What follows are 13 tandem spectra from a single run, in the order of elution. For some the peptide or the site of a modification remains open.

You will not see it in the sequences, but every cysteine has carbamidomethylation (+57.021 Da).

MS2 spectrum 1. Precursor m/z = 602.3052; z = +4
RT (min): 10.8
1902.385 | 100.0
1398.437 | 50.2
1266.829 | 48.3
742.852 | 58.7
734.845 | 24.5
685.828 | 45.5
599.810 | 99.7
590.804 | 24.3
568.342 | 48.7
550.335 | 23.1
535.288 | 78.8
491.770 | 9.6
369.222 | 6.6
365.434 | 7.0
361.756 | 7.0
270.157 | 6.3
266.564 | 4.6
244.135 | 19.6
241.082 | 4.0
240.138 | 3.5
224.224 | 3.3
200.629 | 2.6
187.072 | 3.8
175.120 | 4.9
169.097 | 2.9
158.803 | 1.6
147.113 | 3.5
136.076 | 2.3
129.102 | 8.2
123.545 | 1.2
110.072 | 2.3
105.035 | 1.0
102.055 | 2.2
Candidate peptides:
  KPVAATPAGENGDESAP[+15.9949]TTARPPR (35%)
Peaks accounted for: 102.055 immonium E, 169.097 PA internal, 175.120 y1, 187.072 GE internal, 369.222 y3, 491.770 y9 2+, 535.288 y10 2+, 550.335 b6-H2O, 568.342 b6, 590.804 y11-H2O 2+, 599.810 y11 2+, 685.828 y13 2+, 742.852 y14 2+

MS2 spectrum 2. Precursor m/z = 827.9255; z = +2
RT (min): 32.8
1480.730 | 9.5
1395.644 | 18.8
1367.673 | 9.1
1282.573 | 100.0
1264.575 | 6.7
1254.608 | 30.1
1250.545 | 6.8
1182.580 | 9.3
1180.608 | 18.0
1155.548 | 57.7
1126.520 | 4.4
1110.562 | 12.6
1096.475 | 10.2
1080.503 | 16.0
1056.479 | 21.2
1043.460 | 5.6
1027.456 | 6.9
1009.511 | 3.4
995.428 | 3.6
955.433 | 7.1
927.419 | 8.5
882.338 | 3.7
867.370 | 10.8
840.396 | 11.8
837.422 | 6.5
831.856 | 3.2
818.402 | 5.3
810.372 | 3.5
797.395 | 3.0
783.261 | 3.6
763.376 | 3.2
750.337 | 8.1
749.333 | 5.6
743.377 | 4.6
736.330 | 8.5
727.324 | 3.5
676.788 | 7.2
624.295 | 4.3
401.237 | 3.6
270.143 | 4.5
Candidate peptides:
  VSTLVVTDAGDSDILK with a sodium ion in place of a proton (+21.982 Da) (unlocalised) (40%)
Peaks accounted for: 270.143 b3-H2O, 401.237 b4, 840.396 y8, 955.433 y9, 1056.479 y10, 1155.548 y11, 1254.608 y12, 1264.575 b13-H2O, 1282.573 b13, 1395.644 b14

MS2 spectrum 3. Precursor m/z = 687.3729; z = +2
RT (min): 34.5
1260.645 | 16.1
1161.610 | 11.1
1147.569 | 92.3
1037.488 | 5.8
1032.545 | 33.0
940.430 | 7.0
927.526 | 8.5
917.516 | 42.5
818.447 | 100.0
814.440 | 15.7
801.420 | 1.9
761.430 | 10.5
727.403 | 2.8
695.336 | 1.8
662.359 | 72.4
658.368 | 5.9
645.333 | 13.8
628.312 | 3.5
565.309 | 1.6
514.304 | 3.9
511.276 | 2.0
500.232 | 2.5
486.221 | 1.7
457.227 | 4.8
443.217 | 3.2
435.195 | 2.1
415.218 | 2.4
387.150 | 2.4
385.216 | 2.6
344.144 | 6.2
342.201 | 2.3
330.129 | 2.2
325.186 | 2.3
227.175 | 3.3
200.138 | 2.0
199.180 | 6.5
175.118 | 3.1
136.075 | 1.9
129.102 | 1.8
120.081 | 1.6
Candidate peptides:
  ILDDVGVPLNYR (99%)
Molecular formula: C62H100N16O19 | Precursor error: -2.8 ppm | Intensity explained: 83% | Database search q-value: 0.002 | Cleavage: one end was not made by the enzyme
Peaks accounted for: 136.075 immonium Y, 175.118 y1, 199.180 a2, 227.175 b2, 325.186 PLN internal, 330.129 DDV internal, 342.201 b3, 344.144 LDD internal, 387.150 DDVG internal, 435.195 y3-NH3, 457.227 b4, 565.309 y4, 645.333 y5-NH3, 662.359 y5, 761.430 y6, 801.420 y7-NH3, 818.447 y7, 917.516 y8, 1032.545 y9, 1147.569 y10, 1260.645 y11

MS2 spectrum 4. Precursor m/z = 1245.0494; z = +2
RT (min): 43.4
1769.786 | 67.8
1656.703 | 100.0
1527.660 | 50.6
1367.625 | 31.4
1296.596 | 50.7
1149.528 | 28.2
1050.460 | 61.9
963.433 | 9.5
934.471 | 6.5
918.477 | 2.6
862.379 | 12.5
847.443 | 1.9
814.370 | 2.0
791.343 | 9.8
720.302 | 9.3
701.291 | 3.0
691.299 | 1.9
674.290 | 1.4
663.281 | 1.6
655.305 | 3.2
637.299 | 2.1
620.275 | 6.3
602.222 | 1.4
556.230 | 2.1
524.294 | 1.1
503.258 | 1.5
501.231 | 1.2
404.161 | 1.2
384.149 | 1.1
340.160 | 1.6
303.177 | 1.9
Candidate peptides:
  AM[+15.9949]GGATDVIECAFVSTAAGCAEGAR picked at isotope +1 (99%)
Molecular formula: C100H162N30O38S3 | Intensity explained: 95% | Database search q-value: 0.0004
Peaks accounted for: 303.177 y3, 340.160 b5-CH4SO, 404.161 b5, 503.258 y5, 556.230 b7-CH4SO, 602.222 b7-H2O, 655.305 b8-CH4SO, 663.281 y6, 701.291 b8-H2O, 720.302 y7, 791.343 y8, 814.370 b9-H2O, 862.379 y9, 963.433 y10, 1050.460 y11, 1149.528 y12, 1296.596 y13, 1367.625 y14, 1527.660 y15, 1656.703 y16, 1769.786 y17

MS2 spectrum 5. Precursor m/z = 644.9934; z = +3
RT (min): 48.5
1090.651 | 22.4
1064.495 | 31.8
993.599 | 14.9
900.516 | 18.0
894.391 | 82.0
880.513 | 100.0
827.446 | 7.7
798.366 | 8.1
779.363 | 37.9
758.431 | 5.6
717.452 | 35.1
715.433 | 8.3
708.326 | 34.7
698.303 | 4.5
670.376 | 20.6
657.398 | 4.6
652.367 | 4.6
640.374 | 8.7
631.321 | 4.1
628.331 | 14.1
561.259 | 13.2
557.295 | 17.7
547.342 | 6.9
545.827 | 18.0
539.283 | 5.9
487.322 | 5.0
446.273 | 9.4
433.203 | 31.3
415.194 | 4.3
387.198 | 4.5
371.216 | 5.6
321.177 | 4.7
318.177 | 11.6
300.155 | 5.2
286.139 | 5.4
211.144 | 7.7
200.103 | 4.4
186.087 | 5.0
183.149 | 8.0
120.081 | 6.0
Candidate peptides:
  LGEVSAIAQAVDAFQN[+0.9840]GNK (98%)
Molecular formula: C83H133N23O30 | Precursor error: -0.3 ppm | Intensity explained: 49% | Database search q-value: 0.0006
Peaks accounted for: 120.081 immonium F, 200.103 AQ internal, 286.139 GEV internal, 300.155 b3, 318.177 y3, 415.194 y4-H2O, 433.203 y4, 539.283 b6-H2O, 557.295 b6, 561.259 y5, 652.367 b7-H2O, 670.376 b7, 708.326 y6, 779.363 y7, 894.391 y8, 1064.495 y10

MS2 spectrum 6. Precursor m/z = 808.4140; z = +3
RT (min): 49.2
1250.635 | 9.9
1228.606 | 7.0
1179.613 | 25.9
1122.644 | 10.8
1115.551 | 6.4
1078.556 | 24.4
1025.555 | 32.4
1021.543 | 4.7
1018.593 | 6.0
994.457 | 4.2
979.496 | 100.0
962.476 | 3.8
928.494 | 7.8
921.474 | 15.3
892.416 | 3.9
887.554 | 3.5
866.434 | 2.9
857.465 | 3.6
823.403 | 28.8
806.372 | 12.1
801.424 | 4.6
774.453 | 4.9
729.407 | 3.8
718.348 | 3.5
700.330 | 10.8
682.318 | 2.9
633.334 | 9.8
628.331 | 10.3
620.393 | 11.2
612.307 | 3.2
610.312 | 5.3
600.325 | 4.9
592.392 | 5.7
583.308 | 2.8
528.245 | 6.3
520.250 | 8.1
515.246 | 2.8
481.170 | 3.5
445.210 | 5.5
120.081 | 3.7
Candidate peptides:
  VATENIPFAETATVGVW[+3.9949]INSGSR (40%)
Peaks accounted for: 120.081 immonium F, 445.210 PFAE internal, 515.246 b5, 520.250 y5, 610.312 b6-H2O, 628.331 b6, 633.334 y6, 806.372 y7-NH3, 823.403 y7, 962.476 y9-NH3, 979.496 y9, 1078.556 y10, 1179.613 y11, 1250.635 y12

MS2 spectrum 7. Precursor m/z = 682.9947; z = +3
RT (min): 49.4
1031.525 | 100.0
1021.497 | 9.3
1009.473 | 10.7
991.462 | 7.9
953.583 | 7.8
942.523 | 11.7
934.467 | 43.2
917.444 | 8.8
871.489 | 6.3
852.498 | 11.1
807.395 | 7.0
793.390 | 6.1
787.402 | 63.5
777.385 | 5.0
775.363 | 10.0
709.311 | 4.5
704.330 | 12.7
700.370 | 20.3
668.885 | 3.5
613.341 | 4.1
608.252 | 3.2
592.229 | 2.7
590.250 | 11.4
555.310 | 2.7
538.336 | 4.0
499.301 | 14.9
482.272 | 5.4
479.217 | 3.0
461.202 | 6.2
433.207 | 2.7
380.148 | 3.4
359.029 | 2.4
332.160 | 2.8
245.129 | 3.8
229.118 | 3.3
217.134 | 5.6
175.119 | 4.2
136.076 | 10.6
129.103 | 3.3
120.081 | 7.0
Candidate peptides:
  ESYVEMIYPFSSNPNLR picked at isotope +1 (99%)
Molecular formula: C92H136N22O29S | Intensity explained: 73% | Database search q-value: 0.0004
Peaks accounted for: 120.081 immonium F, 136.076 immonium Y, 175.119 y1, 217.134 PF-CO internal, 229.118 VE internal, 245.129 PF internal, 332.160 PFS internal, 380.148 b3, 461.202 b4-H2O, 479.217 b4, 482.272 y4-NH3, 499.301 y4, 590.250 b5-H2O, 608.252 b5, 613.341 y5, 700.370 y6, 775.363 y13-H2O 2+, 787.402 y7, 917.444 y8-NH3, 934.467 y8, 1031.525 y9

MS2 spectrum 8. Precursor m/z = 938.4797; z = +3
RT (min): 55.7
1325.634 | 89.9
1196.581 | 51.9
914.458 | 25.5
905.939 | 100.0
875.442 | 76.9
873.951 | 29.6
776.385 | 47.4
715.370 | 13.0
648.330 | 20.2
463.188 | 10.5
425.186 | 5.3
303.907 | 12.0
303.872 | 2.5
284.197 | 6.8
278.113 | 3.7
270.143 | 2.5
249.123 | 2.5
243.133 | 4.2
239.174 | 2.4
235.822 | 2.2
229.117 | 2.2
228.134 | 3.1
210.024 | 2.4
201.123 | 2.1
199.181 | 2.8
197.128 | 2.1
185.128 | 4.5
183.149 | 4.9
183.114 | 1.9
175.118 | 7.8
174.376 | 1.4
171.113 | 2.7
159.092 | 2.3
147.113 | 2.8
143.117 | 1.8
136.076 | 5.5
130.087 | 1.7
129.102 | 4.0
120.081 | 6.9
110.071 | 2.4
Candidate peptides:
  IAVILNEFGEETGIESSFVQSSEGIR picked at isotope +2 (85%)
Molecular formula: C123H195N31O44 | Intensity explained: 56% | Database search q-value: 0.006
Peaks accounted for: 120.081 immonium F, 143.117 AV-CO internal, 171.113 AV internal, 175.118 y1, 185.128 b2, 228.134 LN internal, 243.133 IE internal, 284.197 b3, 648.330 y6, 776.385 y7, 875.442 y8, 1196.581 y11, 1325.634 y12

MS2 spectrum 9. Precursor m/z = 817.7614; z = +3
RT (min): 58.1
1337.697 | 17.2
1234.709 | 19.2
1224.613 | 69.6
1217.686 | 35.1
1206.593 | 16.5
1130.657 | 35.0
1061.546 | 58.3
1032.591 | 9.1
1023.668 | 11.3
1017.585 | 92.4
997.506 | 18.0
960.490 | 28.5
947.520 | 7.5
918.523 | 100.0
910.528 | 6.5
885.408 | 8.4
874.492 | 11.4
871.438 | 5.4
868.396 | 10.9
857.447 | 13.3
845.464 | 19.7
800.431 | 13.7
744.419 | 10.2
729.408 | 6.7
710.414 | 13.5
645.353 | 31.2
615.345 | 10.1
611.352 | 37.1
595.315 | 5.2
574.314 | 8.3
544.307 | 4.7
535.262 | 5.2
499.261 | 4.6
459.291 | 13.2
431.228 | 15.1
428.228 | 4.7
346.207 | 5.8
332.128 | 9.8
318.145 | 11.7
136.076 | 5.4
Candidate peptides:
  VW[+31.9898]LLAAGGGASVIYTDTVADLGAAK (90%)
Molecular formula: C110H175N27O36 | Precursor error: -2.8 ppm | Intensity explained: 46% | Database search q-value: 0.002
Peaks accounted for: 136.076 immonium Y, 318.145 b2, 346.207 y4, 431.228 b3, 459.291 y5, 544.307 b4, 574.314 y6, 615.345 b5, 645.353 y7, 744.419 y8, 800.431 b8, 845.464 y9, 857.447 b9, 960.490 y10, 997.506 b11-H2O, 1061.546 y11, 1206.593 y12-H2O, 1224.613 y12, 1337.697 y13

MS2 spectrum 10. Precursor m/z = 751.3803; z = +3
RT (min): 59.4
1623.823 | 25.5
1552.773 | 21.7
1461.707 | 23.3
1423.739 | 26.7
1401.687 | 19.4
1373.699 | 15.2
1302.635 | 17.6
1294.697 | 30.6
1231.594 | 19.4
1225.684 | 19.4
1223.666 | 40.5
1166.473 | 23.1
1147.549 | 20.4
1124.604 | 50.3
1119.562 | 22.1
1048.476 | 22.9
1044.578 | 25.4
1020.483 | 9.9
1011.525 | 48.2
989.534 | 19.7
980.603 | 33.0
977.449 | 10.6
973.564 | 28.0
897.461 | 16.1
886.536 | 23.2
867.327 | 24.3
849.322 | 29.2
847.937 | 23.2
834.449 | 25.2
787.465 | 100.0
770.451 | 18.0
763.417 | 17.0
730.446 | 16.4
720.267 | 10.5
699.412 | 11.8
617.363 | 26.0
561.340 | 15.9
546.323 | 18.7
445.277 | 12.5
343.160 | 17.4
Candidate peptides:
  NGQSVDTTMGLTPLAGLIM[+15.9949]GTR picked at isotope +3 (45%)
  N[+0.9840]GQSVDTTMGLTPLAGLIM[+15.9949]GTR picked at isotope +2 (15%)
The extra dalton could be deamidation or an isotope peak.
Peaks accounted for, taking the likeliest candidate: 699.412 y7-CH4SO, 763.417 y7, 770.451 y8-CH4SO, 834.449 y8, 1044.578 y10

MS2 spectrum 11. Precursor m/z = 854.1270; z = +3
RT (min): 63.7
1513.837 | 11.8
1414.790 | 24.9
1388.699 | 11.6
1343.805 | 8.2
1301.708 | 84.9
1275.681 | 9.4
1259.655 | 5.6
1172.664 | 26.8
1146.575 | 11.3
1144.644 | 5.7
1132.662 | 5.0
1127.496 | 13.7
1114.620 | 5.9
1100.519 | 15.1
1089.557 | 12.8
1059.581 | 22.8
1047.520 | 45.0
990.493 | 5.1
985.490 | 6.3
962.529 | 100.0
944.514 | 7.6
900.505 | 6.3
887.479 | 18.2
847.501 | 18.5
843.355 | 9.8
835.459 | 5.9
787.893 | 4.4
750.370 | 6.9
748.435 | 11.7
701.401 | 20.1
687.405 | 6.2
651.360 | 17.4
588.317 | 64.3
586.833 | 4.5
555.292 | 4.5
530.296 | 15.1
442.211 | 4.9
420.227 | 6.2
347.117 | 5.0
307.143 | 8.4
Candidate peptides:
  SLYVKPFPLSVNIDSLTEFFNK picked at isotope +2 (85%)
Molecular formula: C122H184N26O34 | Intensity explained: 11% | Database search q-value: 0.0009
Peaks accounted for: 555.292 y4, 835.459 b7, 887.479 b16 2+, 985.490 y8, 1089.557 y19-NH3 2+, 1100.519 y9, 1114.620 b10-H2O, 1132.662 b10

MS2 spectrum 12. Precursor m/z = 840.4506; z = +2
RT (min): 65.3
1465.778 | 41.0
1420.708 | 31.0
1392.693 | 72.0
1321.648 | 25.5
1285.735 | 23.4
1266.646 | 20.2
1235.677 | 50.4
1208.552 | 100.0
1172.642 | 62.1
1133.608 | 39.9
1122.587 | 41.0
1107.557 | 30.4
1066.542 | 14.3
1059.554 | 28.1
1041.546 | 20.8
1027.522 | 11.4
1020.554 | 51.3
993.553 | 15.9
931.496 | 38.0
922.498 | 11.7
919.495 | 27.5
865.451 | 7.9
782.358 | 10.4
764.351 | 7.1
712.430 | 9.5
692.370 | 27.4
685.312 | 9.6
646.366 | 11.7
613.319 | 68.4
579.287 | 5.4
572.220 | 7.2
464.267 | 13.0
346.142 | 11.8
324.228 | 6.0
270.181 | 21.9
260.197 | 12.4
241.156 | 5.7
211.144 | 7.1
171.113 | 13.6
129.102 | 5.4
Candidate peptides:
  VDMVIEAALEDLVLK with a sodium ion in place of a proton (+21.982 Da); the site is not settled (90%)
Peaks accounted for: 129.102 y1-H2O, 260.197 y2, 346.142 b3, 993.553 y9, 1122.587 y10, 1208.552 b11, 1235.677 y11, 1321.648 b12, 1392.693 a13, 1420.708 b13, 1465.778 y13

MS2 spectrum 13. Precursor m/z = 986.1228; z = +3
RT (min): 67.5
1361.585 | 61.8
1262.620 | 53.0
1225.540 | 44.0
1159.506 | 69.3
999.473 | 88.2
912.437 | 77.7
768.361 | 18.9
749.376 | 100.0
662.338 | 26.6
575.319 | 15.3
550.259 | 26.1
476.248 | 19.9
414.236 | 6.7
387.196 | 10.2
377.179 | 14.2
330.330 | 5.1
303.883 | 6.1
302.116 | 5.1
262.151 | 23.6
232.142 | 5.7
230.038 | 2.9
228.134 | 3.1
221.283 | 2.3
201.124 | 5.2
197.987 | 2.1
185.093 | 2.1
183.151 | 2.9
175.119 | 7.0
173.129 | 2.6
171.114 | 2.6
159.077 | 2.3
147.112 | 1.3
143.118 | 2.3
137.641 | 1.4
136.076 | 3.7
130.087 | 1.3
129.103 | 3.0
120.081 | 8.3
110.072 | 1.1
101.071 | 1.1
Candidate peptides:
  GILGFTDEQVVSSDFTTCSYSSVVDSR (40%)
Peaks accounted for: 101.071 immonium Q, 120.081 immonium F, 136.076 immonium Y, 143.118 a2, 171.114 b2, 175.119 y1, 228.134 QV internal, 262.151 y2, 377.179 y3, 414.236 QVVS internal, 476.248 y4, 575.319 y5, 662.338 y6, 749.376 y7, 912.437 y8, 999.473 y9, 1159.506 y10, 1361.585 y12

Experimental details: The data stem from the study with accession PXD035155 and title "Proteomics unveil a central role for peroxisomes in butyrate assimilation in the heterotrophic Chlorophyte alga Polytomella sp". This one is from Polytomella sp. SAG 198.80. The study asks which metabolic pathways let the non-photosynthetic green alga Polytomella sp. assimilate butyrate, a volatile fatty acid found in dark fermentation effluents. Cells were grown on acetate or butyrate at 1 gC/L, sampled in exponential phase and compared by label-free quantitative proteomics, with three biological replicates per carbon source. The sample: strain: SAG 198.80; material: cells; medium: HBP medium with butyrate (1 gC/L); time: exponential growth phase. The digesting enzyme was trypsin. Spectrometer: Q Exactive HF.